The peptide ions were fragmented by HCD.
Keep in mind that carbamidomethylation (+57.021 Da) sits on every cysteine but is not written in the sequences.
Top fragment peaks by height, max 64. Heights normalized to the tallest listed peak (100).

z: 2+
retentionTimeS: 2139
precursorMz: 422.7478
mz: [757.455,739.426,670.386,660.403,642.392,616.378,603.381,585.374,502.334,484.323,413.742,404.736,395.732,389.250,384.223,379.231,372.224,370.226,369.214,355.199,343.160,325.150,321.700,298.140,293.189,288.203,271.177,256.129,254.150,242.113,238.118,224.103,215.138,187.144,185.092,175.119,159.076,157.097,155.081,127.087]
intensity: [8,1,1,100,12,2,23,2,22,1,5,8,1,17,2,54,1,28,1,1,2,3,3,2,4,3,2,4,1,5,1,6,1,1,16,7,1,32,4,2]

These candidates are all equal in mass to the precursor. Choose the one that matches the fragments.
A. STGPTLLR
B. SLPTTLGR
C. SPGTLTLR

Answer: C

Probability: 99%
Ion assignments:
m/z 175.119: y1
m/z 288.203: y2
m/z 389.250: y3
m/z 502.334: y4
m/z 603.381: y5
m/z 660.403: y6
m/z 757.455: y7
m/z 379.231: y7++
m/z 185.092: b2
m/z 242.113: b3
m/z 343.160: b4
m/z 271.177: y2-NH3
m/z 372.224: y3-NH3
m/z 484.323: y4-H2O
m/z 585.374: y5-H2O
m/z 293.189: y5-H2O++
m/z 642.392: y6-H2O
m/z 321.700: y6-H2O++
m/z 370.226: y7-H2O++
m/z 224.103: b3-H2O
m/z 325.150: b4-H2O
m/z 157.097: a2
m/z 413.742: precursor-H2O++
m/z 127.087: internal PG-CO
m/z 155.081: internal PG
m/z 159.076: internal GT
m/z 187.144: internal TL-CO
m/z 215.138: internal TL
m/z 238.118: internal PGT-H2O
m/z 256.129: internal PGT
m/z 369.214: internal PGTL